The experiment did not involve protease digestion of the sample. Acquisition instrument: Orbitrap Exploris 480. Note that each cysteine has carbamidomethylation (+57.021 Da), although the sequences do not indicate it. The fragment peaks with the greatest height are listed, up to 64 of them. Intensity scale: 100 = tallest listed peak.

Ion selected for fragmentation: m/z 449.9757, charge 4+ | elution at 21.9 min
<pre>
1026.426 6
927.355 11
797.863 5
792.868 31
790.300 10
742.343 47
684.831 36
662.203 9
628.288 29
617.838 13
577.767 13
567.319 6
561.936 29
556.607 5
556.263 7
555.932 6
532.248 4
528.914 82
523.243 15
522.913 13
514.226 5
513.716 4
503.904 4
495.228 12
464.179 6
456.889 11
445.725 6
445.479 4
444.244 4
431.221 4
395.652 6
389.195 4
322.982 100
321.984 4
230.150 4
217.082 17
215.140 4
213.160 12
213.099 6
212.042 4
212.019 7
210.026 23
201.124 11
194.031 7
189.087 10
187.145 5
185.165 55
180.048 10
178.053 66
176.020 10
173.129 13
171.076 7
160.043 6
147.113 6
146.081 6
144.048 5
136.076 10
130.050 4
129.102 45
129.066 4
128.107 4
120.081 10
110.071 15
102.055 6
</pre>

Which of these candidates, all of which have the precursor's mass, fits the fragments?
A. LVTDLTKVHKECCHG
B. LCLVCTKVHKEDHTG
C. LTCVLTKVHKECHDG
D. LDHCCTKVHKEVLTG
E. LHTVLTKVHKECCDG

The answer is A.

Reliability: 99%
Peak annotations: 213.099 -> y2 | 662.203 -> y5 | 790.300 -> y6 | 395.652 -> y6++ | 927.355 -> y7 | 464.179 -> y7++ | 1026.426 -> y8 | 513.716 -> y8++ | 577.767 -> y9++ | 628.288 -> y10++ | 684.831 -> y11++ | 456.889 -> y11+++ | 742.343 -> y12++ | 495.228 -> y12+++ | 792.868 -> y13++ | 528.914 -> y13+++ | 561.936 -> y14+++ | 213.160 -> b2 | 185.165 -> a2 | 173.129 -> int VT-CO | 187.145 -> int LT-CO | 189.087 -> int TD-CO | 201.124 -> int VT | 215.140 -> int LT | 217.082 -> int TD | 230.150 -> int TK | 102.055 -> immonium E | 110.071 -> immonium H